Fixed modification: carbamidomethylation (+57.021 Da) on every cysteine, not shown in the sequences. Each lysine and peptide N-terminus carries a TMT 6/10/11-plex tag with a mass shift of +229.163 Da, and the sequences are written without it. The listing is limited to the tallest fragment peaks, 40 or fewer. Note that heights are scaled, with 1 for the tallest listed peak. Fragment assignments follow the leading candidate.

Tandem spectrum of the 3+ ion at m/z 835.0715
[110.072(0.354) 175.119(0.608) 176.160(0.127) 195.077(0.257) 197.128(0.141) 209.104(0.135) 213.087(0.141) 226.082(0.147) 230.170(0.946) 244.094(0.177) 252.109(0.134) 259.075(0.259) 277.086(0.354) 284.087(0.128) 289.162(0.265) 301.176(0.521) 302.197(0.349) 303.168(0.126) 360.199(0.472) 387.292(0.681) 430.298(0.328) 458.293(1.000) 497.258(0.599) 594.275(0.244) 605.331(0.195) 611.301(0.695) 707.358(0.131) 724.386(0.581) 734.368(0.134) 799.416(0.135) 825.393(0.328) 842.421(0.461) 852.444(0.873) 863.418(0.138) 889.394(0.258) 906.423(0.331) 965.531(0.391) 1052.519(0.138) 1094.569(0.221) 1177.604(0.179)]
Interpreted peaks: no assignments
Candidate: unassigned
Neutral mass: 2502.193 Da

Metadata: Sample from Mus musculus. Sample details: strain: C57BL/6 background; material: tibialis anterior muscle; health: mixed: healthy and Duchenne muscular dystrophy models; time: 80 weeks of age; multiplexed genotypes: wild type, mdx, mdx52 (3 mice each); fraction: IEF fraction 46. The enzyme used for digestion was trypsin. Spectra were recorded on Q Exactive using HCD fragmentation.